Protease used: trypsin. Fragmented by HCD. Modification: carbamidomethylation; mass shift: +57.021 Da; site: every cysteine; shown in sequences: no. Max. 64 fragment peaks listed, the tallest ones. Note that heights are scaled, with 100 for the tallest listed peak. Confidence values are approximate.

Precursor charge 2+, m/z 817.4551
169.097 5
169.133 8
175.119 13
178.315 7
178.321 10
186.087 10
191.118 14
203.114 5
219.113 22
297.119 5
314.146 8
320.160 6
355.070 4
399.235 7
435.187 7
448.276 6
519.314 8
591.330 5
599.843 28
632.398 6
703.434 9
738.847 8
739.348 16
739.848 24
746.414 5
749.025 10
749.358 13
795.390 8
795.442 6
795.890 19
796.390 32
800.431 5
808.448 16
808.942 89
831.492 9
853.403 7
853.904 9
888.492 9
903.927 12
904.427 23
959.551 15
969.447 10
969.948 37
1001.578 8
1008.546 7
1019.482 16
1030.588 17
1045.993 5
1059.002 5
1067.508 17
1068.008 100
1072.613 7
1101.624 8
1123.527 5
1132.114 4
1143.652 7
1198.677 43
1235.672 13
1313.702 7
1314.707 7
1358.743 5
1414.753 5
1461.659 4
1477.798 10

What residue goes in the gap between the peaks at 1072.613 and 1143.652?
The residue mass of alanine (A) is 71.037, which matches the gap of 71.039.

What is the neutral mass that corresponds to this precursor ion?
1632.896 Da. Working: subtract the proton mass 1.00728 from the m/z, then multiply by 2.

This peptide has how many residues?
14 residues.

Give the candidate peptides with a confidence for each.
RLENLYVLAASQTR (99%)

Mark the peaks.
y1+ 175.12, y7+ 746.41, y9+ 1008.55, y11+ 1235.67, y13+ 1477.80, b3+ 399.24, b7+ 888.49, b8+ 1001.58, b9+ 1072.61, b10+ 1143.65, b12+ 1358.74, parent-H2O++ 808.45, parent-NH3++ 808.94

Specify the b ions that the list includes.
b3, b7, b8, b9, b10 and b12.